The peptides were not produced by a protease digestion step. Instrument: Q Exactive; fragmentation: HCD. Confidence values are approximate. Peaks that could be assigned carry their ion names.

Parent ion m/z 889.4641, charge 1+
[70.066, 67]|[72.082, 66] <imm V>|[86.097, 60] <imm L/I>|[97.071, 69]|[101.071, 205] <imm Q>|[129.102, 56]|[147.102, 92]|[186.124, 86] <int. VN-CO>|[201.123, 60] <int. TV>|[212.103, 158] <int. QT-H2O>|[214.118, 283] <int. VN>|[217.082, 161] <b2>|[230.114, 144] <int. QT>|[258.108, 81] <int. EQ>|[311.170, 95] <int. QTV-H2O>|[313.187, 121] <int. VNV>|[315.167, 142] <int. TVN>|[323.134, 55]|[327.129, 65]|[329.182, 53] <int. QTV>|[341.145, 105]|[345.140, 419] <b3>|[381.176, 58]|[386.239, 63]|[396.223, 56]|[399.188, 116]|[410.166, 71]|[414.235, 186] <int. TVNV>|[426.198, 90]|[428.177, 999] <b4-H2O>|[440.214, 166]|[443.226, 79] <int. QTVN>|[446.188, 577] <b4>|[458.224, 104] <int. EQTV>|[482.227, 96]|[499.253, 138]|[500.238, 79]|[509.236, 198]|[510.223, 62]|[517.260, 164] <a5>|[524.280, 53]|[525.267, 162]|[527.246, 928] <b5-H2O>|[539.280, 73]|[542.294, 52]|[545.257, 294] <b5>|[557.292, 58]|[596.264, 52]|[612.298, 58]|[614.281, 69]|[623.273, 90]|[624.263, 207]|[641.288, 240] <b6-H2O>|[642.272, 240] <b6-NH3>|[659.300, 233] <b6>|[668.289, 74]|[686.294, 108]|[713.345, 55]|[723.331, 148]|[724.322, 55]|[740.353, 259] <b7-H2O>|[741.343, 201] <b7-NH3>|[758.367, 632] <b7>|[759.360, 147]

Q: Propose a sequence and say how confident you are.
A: SEQTVNVL, probability 99%

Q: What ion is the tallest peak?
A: The peak at m/z 428.177 belongs to b4-H2O, i.e. the first 4 residues (SEQT), charge 1+ after loss of water.

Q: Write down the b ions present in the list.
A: b2, b3, b4, b5, b6 and b7.

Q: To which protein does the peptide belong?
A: General transcription factor IIF subunit 1 (GTF2F1, P35269), residues 486 to 493.

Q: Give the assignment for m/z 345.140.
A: m/z 345.140 represents b3, namely the first 3 residues (SEQ), charge 1+.